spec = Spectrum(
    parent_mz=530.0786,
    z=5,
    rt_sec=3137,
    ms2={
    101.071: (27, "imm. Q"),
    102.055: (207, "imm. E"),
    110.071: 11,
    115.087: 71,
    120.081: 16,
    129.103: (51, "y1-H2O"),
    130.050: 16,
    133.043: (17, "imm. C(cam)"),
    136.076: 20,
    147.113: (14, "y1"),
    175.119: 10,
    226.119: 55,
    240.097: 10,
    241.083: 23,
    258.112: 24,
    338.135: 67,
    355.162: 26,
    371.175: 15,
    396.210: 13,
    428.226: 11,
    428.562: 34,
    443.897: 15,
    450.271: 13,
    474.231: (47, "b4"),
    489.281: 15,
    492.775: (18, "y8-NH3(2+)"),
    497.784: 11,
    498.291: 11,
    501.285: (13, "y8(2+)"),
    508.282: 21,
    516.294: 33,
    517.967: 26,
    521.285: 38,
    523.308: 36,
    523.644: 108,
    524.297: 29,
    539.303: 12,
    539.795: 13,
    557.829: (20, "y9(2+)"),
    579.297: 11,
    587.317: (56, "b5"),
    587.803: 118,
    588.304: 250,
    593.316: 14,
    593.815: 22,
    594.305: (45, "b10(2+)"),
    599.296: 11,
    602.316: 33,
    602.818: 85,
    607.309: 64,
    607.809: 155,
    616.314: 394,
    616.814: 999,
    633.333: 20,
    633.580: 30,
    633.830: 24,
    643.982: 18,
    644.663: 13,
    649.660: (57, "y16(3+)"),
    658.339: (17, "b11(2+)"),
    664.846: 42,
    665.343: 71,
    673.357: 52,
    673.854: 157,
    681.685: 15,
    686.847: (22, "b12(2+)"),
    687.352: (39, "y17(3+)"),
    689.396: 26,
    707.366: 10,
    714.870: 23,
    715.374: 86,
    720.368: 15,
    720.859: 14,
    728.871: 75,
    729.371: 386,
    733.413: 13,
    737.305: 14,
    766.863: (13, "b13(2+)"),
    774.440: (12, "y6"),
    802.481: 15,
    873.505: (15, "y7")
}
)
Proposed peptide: TRTDLLSREDQGC(+57.02)IQVEKLQEK 90%
Modifications: carbamidomethylation on C13; Formula: C109H188N34O40S; Monoisotopic mass: 2645.3443 Da; Intensity explained: 14%; Bond coverage: 11 of 21; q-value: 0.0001; Order not fixed by the main ion series: T1-D4, S7-D10, E17-E21

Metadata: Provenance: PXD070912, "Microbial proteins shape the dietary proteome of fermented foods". Experimental condition: material: tempeh; extract: SDS lysate, S-Trap tryptic peptides. Protease used: trypsin. Instrument used: Orbitrap Exploris 480. Fragmentation used: HCD.